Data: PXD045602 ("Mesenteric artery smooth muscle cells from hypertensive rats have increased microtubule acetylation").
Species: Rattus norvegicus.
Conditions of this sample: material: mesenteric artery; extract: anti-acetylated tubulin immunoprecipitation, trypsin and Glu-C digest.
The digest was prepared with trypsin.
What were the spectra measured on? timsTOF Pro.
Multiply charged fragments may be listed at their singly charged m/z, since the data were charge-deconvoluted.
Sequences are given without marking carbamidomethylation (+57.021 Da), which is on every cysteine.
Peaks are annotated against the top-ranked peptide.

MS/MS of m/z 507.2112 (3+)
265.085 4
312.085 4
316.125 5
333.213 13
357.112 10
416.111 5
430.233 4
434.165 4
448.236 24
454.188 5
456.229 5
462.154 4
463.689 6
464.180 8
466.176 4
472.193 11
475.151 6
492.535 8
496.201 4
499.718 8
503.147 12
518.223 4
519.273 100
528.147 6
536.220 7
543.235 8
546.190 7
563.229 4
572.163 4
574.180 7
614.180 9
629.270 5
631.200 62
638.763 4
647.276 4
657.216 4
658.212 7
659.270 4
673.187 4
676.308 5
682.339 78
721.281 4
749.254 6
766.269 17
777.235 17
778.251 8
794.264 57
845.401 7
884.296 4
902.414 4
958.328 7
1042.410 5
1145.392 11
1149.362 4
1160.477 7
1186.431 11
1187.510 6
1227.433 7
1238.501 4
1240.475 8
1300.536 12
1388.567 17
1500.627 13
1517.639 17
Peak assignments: -
Candidates, best first: no confident match